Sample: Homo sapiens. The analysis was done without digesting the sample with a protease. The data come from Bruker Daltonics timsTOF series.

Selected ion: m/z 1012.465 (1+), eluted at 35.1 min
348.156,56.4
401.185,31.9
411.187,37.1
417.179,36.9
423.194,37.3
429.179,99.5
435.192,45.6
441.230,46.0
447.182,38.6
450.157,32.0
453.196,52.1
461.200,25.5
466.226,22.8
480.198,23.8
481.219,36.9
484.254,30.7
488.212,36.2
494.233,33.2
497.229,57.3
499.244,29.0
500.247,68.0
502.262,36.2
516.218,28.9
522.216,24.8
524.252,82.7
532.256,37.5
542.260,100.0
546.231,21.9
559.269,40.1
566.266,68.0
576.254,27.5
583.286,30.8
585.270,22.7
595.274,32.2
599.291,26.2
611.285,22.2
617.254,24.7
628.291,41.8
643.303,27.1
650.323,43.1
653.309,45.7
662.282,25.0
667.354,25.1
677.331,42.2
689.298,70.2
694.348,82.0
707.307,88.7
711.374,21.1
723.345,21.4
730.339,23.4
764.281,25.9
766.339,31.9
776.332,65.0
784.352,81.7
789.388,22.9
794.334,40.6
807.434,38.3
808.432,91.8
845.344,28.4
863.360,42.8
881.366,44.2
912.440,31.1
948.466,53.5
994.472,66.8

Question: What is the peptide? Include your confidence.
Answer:
1. EVMSLM(ox)SSL 99%

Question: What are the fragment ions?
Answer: 348.156 -> SLM(ox) internal | 429.179 -> b4-18 | 435.192 -> y4-18 | 447.182 -> b4 | 453.196 -> y4 | 542.260 -> b5-18 | 643.303 -> b6-64 | 653.309 -> y6 | 689.298 -> b6-18 | 707.307 -> b6 | 730.339 -> b7-64 | 766.339 -> y7-18 | 776.332 -> b7-18 | 784.352 -> y7 | 794.334 -> b7 | 863.360 -> b8-18 | 881.366 -> b8 | 948.466 -> precursor-64

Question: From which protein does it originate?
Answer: Cathepsin S (CTSS, P25774), residues 87 to 95.

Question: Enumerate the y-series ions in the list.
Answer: y4, y6 and y7.

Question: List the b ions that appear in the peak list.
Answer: b4, b6, b7 and b8.